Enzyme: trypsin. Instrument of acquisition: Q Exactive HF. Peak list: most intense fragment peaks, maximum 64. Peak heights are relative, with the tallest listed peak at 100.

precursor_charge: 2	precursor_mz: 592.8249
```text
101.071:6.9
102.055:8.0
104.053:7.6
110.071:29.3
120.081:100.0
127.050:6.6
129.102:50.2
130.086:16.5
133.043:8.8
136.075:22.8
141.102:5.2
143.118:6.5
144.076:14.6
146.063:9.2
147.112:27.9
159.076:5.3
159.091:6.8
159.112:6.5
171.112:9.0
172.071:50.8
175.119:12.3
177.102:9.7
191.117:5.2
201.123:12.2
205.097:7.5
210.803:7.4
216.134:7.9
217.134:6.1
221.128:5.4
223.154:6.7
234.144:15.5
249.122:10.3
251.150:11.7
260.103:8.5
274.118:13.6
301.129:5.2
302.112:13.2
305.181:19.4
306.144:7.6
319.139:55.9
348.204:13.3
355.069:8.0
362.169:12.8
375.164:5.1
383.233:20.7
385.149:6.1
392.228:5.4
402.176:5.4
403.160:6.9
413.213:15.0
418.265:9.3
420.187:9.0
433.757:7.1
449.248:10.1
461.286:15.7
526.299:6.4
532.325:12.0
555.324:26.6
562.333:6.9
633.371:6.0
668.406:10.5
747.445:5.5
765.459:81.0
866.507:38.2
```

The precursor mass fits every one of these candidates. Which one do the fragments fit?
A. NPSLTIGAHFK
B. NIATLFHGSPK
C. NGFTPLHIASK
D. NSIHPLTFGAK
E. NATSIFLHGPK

NGFTPLHIASK, candidate C.

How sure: high, 99%
Assigned peaks: 147.112 y1, 234.144 y2, 305.181 y3, 418.265 y4, 555.324 y5, 668.406 y6, 765.459 y7, 383.233 y7++, 866.507 y8, 433.757 y8++, 172.071 b2, 319.139 b3, 420.187 b4, 129.102 y1-H2O, 130.086 y1-NH3, 216.134 y2-H2O, 747.445 y7-H2O, 301.129 b3-H2O, 302.112 b3-NH3, 402.176 b4-H2O, 403.160 b4-NH3, 144.076 a2, 159.076 internal-AS, 177.102 internal-GF-CO, 205.097 internal-GF, 221.128 internal-FT-CO, 223.154 internal-LH-CO, 249.122 internal-FT, 251.150 internal-LH, 306.144 internal-GFT, 348.204 internal-PLH, 449.248 internal-TPLH, 461.286 internal-PLHI, 532.325 internal-PLHIA, 110.071 immonium H, 120.081 immonium F